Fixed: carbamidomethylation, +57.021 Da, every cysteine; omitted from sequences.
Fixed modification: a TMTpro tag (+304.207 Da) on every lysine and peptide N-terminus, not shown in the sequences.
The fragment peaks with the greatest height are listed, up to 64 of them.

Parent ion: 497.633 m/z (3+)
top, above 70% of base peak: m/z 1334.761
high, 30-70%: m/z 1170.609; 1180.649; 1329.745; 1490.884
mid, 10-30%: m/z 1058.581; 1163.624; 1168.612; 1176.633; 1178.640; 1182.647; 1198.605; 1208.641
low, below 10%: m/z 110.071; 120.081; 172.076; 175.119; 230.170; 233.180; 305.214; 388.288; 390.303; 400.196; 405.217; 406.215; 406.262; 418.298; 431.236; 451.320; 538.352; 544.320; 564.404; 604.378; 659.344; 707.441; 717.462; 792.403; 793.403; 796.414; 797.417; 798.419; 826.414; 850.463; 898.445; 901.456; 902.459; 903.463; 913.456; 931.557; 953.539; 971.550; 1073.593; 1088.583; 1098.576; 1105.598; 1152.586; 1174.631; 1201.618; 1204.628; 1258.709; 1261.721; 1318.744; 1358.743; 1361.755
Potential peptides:
#1 IWLVDSK with a sodium ion in place of a proton (+21.982 Da) (unlocalised) | 40%
Precursor neutral mass: 1489.877 Da
Peak assignments:
- intact tag, 305.21
- a(1), 390.30
- b(1), 418.30
- y(1), 451.32
- y(2), 538.35
- b(2), 604.38
- b(3), 717.46
- b(5), 953.54
- y(6), 1073.59
- precursor, 1490.88

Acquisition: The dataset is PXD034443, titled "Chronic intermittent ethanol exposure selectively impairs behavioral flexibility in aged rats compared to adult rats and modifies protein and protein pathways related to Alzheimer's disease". Source organism: Rattus norvegicus. Conditions of this sample: material: hippocampus; time: young adult (8 weeks old at start); tmt mix: ethanol gavage and water gavage rats; fraction: 18. The peptides result from digestion with trypsin. For these measurements the instrument was Q Exactive HF.